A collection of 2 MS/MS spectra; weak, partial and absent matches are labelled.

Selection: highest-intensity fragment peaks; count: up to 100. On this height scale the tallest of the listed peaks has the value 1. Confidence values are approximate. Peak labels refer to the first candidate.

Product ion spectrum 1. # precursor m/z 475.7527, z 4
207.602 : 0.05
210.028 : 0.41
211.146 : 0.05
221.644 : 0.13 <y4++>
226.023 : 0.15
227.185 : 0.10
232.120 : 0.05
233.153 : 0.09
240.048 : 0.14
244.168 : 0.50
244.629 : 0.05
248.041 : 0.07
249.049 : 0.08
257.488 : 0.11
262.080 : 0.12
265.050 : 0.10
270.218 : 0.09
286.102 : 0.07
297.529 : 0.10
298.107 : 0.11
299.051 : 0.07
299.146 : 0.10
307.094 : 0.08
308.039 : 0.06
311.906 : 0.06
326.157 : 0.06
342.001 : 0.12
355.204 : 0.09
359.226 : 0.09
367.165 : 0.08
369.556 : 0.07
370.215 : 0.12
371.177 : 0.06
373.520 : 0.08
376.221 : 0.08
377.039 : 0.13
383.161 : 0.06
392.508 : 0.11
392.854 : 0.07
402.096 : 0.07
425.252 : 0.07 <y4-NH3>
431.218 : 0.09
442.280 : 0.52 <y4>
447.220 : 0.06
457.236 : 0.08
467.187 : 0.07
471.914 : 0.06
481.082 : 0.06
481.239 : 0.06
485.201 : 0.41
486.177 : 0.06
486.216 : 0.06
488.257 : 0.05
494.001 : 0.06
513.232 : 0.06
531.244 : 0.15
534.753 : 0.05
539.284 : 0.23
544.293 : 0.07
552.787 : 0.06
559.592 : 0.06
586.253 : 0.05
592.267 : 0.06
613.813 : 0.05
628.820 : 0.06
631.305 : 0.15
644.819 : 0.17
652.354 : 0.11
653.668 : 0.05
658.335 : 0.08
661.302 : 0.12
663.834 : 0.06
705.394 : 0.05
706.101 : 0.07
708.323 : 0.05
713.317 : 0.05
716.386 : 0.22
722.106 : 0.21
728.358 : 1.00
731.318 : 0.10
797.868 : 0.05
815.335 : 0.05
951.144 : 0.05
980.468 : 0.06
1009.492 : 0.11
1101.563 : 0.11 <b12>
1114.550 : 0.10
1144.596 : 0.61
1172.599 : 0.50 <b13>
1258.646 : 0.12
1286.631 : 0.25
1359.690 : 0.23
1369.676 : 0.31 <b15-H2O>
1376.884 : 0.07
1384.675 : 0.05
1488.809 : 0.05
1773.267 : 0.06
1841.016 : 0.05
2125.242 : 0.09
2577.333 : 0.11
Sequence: GGR[Dimethyl]GGFRPSGSGANTAPLGR - doubtful or GGRGGFR[Dimethyl]PSGSGANTAPLGR - doubtful
Too few site-determining ions to place the modification firmly.

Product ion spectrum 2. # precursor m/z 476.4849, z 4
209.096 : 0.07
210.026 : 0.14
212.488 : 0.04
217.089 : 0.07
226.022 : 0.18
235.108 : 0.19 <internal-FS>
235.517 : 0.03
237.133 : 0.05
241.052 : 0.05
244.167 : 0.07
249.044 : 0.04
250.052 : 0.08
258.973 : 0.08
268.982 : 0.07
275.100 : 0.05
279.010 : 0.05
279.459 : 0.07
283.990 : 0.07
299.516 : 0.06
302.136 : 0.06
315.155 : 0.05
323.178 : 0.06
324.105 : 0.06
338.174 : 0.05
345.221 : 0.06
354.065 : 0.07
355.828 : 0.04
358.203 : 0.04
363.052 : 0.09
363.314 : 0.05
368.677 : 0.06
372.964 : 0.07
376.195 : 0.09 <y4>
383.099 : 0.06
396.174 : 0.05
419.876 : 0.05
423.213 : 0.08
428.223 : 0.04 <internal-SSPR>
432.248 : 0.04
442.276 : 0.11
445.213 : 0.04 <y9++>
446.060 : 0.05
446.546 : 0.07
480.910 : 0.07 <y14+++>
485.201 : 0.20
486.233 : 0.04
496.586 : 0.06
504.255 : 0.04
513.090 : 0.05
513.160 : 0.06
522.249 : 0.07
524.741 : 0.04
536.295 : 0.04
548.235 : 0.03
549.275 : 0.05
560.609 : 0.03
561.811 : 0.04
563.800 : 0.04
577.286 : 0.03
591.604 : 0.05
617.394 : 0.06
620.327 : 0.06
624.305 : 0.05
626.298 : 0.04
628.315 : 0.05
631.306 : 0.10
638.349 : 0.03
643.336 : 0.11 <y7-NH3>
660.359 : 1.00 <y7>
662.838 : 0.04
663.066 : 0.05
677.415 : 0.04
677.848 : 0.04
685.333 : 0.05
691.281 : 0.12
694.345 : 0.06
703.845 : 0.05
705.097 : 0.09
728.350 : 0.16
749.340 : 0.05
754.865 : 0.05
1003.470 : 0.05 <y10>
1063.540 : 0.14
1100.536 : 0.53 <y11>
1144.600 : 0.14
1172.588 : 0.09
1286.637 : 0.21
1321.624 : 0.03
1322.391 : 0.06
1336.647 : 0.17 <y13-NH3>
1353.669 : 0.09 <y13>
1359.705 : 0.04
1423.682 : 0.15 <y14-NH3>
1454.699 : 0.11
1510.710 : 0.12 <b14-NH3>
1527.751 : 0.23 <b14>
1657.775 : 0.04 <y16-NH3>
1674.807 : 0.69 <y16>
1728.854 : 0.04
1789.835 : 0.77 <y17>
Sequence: LDFSSPRPNNDGGR[Methyl]GGSR - fairly confident
Mods: methylation on R14
Calculated monoisotopic mass: 1901.9092 Da
Bond coverage: 9 of 17

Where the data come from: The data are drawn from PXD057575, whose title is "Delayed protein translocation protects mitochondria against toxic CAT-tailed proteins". Sample source (organism): Saccharomyces cerevisiae. GFP-Trap magnetic bead immunoprecipitation of NS-mtGFP from yeast lysates, two-step on-bead trypsin digest, C18 stage tips; nano-LC (Acclaim PepMap C18, 50 cm, 360 min gradient) on Impact II Q-TOF, data-dependent MS/MS. The sample: material: cells; treatment: GFP-Trap pull-down of NS-mtGFP; medium: SLac-Ura with 0.5% galactose; time: 20 h growth; extract: on-bead tryptic digest. The sample was digested using trypsin. Measured on impact II. Fragments with a clear isotope pattern were recalculated as singly charged ions.